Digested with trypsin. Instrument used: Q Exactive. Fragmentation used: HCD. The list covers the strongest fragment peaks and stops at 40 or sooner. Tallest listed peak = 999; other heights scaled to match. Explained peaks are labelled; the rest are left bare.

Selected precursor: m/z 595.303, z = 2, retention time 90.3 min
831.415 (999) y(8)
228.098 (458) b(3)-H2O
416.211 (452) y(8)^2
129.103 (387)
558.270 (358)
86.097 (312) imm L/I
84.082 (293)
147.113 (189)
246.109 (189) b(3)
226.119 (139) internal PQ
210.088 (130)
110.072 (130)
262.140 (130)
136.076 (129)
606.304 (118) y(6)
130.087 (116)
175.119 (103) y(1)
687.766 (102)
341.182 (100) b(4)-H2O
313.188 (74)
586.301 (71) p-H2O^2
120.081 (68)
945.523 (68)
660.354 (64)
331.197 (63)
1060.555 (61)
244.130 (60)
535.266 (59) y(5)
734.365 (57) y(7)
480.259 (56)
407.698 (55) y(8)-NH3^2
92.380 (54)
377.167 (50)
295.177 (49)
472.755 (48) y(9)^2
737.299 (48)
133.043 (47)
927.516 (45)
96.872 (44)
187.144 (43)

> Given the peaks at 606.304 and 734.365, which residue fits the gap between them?
A difference of 128.061 is observed; it matches glutamine (Q), residue mass 128.059.

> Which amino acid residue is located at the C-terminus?
R, that is, arginine.

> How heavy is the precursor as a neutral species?
1188.591 Da, where the mass equals 2 times (m/z − 1.00728).

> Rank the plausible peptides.
GSTLPQAMATGR
How sure: 99%